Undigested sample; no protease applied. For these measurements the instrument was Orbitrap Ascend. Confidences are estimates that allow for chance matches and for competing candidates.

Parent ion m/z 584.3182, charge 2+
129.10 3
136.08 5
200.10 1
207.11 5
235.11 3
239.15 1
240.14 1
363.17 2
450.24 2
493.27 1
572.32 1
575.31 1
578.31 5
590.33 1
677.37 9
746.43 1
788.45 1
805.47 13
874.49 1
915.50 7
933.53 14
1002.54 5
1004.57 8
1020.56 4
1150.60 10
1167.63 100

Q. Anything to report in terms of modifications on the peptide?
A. No.

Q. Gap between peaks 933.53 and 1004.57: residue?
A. They sit 71.04 apart, and that matches alanine (A) (residue mass 71.04).

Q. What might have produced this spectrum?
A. YAQKVRQQF [0.99]

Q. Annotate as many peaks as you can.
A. 578.31: y4, 677.37: y5, 805.47: y6, 933.53: y7, 1004.57: y8, 235.11: b2, 363.17: b3, 590.33: b5, 746.43: b6, 874.49: b7, 1002.54: b8, 788.45: y6-NH3, 572.32: b5-H2O, 493.27: b8-NH3++, 207.11: a2, 575.31: parent-H2O++, 1167.63: parent, 136.08: immonium Y

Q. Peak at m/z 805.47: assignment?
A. At m/z 805.47: y6, corresponding to the last 6 residues (KVRQQF), charge 1+.

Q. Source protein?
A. Threonine--tRNA ligase 1, cytoplasmic (TARS1, P26639), residues 633 to 641.

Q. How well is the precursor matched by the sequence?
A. +1.9 ppm, based on a calculated m/z of 584.3171.

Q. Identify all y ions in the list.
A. y4, y5, y6, y7 and y8.